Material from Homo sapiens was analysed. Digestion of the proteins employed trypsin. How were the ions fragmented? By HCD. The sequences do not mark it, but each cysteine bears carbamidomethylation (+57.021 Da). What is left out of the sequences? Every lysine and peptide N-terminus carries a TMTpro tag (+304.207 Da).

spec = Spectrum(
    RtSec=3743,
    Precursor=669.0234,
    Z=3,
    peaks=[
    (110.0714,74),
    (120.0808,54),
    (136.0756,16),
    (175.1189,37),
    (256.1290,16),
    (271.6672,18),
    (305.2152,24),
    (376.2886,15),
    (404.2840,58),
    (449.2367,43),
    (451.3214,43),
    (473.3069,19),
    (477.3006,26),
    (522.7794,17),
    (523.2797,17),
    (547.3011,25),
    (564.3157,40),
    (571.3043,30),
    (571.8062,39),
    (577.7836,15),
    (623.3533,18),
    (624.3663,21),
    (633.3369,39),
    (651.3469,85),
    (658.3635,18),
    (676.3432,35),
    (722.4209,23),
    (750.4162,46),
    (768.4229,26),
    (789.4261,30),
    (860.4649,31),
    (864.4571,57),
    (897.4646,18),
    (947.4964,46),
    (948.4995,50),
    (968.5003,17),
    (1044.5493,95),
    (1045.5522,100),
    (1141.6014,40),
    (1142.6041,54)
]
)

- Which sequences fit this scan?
  VCSVNPPSAIEMQLR
ID confidence: near certain

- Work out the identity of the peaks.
  175.1189 y1; 256.1290 int PSA; 305.2152 cleaved tag; 376.2886 a1; 404.2840 b1; 522.7794 y9²⁺; 523.2797 y9²⁺ isotope; 547.3011 y4; 564.3157 b2; 571.3043 y10²⁺; 571.8062 y10²⁺ isotope; 623.3533 a3; 633.3369 b3-H2O; 651.3469 b3; 676.3432 y5; 722.4209 a4; 750.4162 b4; 789.4261 y6; 860.4649 y7; 864.4571 b5; 947.4964 y8; 948.4995 y8 isotope; 1044.5493 y9; 1045.5522 y9 isotope; 1141.6014 y10; 1142.6041 y10 isotope

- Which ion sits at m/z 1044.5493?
  The signal at m/z 1044.5493 is annotated y9: the last 9 residues (PSAIEMQLR), charge 1+.

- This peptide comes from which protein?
  Protein ITPRID2 (ITPRID2, P28290), residues 900 to 914.

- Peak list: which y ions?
  y1, y4, y5, y6, y7, y8, y9 and y10.